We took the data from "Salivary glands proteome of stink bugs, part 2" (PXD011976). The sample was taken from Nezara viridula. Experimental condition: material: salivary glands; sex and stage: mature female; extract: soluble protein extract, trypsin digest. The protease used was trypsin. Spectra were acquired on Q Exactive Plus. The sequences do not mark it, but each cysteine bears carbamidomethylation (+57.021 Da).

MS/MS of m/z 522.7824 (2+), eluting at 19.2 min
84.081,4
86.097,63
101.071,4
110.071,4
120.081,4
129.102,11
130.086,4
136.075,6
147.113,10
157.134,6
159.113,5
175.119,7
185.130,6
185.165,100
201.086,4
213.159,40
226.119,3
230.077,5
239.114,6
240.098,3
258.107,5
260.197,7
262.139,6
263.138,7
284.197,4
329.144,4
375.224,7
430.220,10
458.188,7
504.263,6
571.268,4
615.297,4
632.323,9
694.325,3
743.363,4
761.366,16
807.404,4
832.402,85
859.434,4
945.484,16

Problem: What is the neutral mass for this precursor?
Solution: (m/z − 1.00728) × 2 = 1043.550 Da.

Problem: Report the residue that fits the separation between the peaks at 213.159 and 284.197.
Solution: Taking the difference yields 71.038, in agreement with alanine (A), residue mass 71.037.

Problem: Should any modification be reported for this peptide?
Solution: No, none.

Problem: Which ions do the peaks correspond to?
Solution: 147.113: y1 +K | 262.139: y2 +D | 375.224: y3 +L | 504.263: y4 +E | 632.323: y5 +Q | 761.366: y6 +E | 832.402: y7 +A | 945.484: y8 +L | 213.159: b2 +VL | 284.197: b3 +A | 129.102: y1-H2O | 130.086: y1-NH3 | 615.297: y5-NH3 | 185.165: a2 | 157.134: int(LA-CO) | 185.130: int(LA) | 201.086: int(AE) | 240.098: int(EQ-H2O) | 258.107: int(EQ) | 329.144: int(AEQ) | 458.188: int(AEQE) | 84.081: imm(K-NH3) | 86.097: imm(L/I) | 101.071: imm(Q)

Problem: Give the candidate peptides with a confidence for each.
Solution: VLAEQELDK
Confidence: secure, 99%

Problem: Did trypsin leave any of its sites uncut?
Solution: Missed cleavages: none.

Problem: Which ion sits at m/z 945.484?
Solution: m/z 945.484: y8, the last 8 residues (LAEQELDK), charge 1+.

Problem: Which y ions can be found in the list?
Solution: y1, y2, y3, y4, y5, y6, y7 and y8.

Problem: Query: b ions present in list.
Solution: b2 and b3.